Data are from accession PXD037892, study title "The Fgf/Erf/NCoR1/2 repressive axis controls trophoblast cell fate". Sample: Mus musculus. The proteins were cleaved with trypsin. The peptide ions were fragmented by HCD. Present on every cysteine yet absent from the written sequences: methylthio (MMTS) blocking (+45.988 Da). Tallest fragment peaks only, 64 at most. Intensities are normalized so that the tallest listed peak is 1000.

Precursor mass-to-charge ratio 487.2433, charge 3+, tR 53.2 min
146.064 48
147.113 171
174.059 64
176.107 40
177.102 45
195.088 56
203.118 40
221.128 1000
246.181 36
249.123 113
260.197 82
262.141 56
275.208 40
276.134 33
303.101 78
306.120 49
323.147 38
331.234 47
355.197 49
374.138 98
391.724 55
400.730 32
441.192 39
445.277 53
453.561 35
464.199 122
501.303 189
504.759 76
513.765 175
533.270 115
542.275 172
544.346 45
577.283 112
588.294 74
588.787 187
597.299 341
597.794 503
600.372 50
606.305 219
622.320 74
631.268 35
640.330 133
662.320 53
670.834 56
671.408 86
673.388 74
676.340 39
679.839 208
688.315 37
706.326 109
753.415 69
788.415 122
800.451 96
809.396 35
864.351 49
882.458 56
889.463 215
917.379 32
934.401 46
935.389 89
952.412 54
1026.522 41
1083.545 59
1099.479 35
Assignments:
147.113 → y1
195.088 → internal GH
221.128 → a2
249.123 → b2
260.197 → y2
276.134 → internal FQ
323.147 → internal QGH
331.234 → y3
445.277 → y4
453.561 → y12^3
504.759 → y9-H2O^2
513.765 → y9^2
533.270 → y10-H2O^2
542.275 → y10^2
544.346 → y5
597.299 → y11-H2O^2
597.794 → y11-NH3^2
606.305 → y11^2
670.834 → y12-H2O^2
673.388 → y6
679.839 → y12^2
788.415 → y7
889.463 → y8
1026.522 → y9
1083.545 → y10
First choice: TFQGHTN(deam)EVNAIK
Probability correct: 99%
Calculated monoisotopic mass: 1458.7103 Da | Cleavages seen: 12 of 12 | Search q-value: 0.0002 | Observed mass: 1458.708 Da | Stretches of unproven order: none